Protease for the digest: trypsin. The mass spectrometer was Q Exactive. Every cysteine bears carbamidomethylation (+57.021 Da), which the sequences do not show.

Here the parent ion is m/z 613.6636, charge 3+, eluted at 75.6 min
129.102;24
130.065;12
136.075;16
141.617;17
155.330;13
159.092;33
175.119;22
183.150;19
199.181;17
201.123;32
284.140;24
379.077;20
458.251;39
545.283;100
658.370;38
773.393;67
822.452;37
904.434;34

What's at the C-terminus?
Arginine, i.e. R.

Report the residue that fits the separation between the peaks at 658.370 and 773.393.
Gap: 115.023 | Match: aspartate (D) | Residue mass: 115.027

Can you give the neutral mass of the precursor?
First m/z − 1.00728, then × 3: 1837.969 Da.

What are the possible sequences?
TPWVQPLLMDLSPWR
Confidence: near certain

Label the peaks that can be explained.
159.092 -> imm. W, 175.119 -> y1, 201.123 -> internal LS, 284.140 -> internal PW, 458.251 -> y3, 545.283 -> y4, 658.370 -> y5, 773.393 -> y6, 822.452 -> b7, 904.434 -> y7

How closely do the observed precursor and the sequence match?
Theoretical m/z 613.6589; mass error +7.6 ppm.

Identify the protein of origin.
Vitamin K-dependent gamma-carboxylase (Ggcx, Q9QYC7), residues 499 to 513.

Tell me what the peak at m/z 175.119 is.
That peak, m/z 175.119, is y1: the last residue (R), charge 1+.

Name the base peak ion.
The identity of the m/z 545.283 peak is y4: the last 4 residues (SPWR), charge 1+.